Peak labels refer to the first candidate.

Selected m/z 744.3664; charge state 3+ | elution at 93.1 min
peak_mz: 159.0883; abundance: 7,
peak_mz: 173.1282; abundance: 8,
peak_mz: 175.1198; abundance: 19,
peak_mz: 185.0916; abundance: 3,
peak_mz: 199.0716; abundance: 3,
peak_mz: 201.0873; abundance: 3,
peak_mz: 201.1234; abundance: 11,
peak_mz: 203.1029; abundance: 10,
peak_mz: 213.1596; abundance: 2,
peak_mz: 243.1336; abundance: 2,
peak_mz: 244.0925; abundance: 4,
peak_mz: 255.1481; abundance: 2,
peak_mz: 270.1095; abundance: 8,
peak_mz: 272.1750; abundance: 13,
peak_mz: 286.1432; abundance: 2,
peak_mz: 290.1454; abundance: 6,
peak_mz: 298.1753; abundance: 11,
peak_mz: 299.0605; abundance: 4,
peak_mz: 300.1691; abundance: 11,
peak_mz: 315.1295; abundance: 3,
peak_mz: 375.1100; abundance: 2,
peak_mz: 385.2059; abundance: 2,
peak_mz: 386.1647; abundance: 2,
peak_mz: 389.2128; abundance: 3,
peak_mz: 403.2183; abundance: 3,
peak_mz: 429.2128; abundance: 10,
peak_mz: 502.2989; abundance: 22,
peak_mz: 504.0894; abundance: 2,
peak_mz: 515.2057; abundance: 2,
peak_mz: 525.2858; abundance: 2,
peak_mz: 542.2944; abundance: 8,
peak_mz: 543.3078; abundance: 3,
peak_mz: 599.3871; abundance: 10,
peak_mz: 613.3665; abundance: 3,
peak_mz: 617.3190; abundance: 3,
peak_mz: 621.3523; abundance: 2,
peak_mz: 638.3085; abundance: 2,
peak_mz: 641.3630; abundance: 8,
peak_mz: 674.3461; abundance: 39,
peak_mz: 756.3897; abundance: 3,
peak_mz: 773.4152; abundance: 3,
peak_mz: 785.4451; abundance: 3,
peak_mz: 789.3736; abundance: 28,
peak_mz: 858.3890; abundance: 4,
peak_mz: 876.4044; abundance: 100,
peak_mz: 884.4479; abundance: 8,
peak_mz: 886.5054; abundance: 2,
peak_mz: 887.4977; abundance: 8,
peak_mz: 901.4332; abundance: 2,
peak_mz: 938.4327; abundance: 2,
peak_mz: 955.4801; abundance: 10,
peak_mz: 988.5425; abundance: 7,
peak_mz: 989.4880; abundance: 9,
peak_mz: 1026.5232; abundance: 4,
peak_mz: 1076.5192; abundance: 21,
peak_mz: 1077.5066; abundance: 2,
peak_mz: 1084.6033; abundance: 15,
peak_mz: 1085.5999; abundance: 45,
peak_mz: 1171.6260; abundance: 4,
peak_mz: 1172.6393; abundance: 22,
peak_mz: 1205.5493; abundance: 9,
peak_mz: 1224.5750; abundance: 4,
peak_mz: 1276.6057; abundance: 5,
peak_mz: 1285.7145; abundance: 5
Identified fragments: y1 +R = 175.1198, y2 +D = 290.1454, y3 +V = 389.2128, y4 +L = 502.2989, y5 +D = 617.3190, y6 +G = 674.3461, y7 +D = 789.3736, y8 +S = 876.4044, y9 +I = 989.4880, y10 +S = 1076.5192, y11 +E = 1205.5493, y12 +A = 1276.6057, b2 +WL = 300.1691, b3 +E = 429.2128, b4 +L = 542.2944, b5 +V = 641.3630, b6 +D = 756.3897, b7 +Q = 884.4479, b8 +A = 955.4801, b9 +A = 1026.5232, y8-H2O = 858.3890, b11-H2O = 1224.5750, a2 = 272.1750, a5 = 613.3665, int(SI-CO) = 173.1282, int(AE) = 201.0873, int(SI) = 201.1234, int(LV) = 213.1596, int(LE) = 243.1336, int(DQ) = 244.0925, int(DQA) = 315.1295, int(GDLV) = 385.2059, int(DQAA) = 386.1647
First choice: WLELVDQAAESISDGDLVDR, probability 99%
Mods: none
Calculated mass: 2230.0754 Da
Share of listed intensity explained: 66%
Cleavages seen: 18 of 19
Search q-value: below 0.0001
Precursor neutral mass: 2230.077 Da
Residues whose order the peaks leave open: W1-L2

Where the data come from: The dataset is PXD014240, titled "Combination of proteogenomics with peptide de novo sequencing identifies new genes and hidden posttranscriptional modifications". The sample analysed here came from Sordaria macrospora. Recorded for this sample: strain: R19027 (wild type); genotype: wild type; genome: PRJNA391581; material: mycelium; time: 7 days; medium: BMM liquid medium; method: trypsin digestion, pH 8. The sample was digested using trypsin.